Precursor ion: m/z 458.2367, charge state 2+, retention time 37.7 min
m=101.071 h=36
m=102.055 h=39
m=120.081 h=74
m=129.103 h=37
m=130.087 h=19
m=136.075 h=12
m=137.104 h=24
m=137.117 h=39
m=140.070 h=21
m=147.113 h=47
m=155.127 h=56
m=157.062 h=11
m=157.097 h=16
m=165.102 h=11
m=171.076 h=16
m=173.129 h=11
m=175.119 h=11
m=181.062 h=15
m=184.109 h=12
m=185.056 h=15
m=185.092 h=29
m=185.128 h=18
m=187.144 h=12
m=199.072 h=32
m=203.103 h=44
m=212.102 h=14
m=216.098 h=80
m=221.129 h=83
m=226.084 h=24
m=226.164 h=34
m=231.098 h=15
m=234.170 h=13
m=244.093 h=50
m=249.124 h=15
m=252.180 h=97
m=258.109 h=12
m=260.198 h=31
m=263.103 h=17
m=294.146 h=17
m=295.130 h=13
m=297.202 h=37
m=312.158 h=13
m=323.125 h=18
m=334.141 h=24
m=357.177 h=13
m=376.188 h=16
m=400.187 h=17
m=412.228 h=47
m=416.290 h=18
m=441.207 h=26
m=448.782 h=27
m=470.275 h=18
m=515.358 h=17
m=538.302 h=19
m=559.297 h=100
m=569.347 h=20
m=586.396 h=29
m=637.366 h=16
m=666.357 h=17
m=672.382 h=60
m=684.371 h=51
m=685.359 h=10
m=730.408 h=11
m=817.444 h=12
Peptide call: NELFDAAK[+8.0142]
Confidence: secure, 99%
Runners-up: none in contention
Mods: a heavy SILAC label on K8
Molecular formula: C34[13C]6H62N8[15N]2O14
Theoretical neutral mass: 914.4589 Da
Precursor error: -0.1 ppm
Intensity explained: 39%
Protein match: ATP-dependent RNA helicase DHX30 (DHX30, Q7L2E3)
Location: 131-138
Species: Homo sapiens
Neutral mass: 914.459 Da
Explained peaks:
102.055: immonium E
120.081: immonium F
137.117: y1-H2O
155.127: y1
216.098: a2
226.084: b2-H2O
226.164: y2
244.093: b2
258.109: DAA internal
297.202: y3
334.141: FDA internal
357.177: b3
376.188: LFD internal
412.228: y4
559.297: y5
672.382: y6

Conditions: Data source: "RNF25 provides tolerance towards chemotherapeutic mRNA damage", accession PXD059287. Organism of origin: Homo sapiens. The study asks how cells tolerate RNA damage caused by the chemotherapeutic nucleoside analogue azacytidine, and identifies RNF25 as a resistance factor and GCN1/GCN2 as mediators of the integrated stress response. Triple-SILAC-labelled HAP1 cells of different genotypes (control AAVS, RNF25, GCN1 or GCN2 knockout) were treated with cytidine or azacytidine for 4 hours. Labels were pooled, and ubiquitylome (diGly) and phosphoproteome enrichments were analysed. Sample details: strain: HAP1; material: cells; dose: 5 µM; time: 4 hours; extract: diGly (ubiquitin remnant) peptide enrichment. The protease used was trypsin. Fragmentation: HCD; instrument: Q Exactive Plus.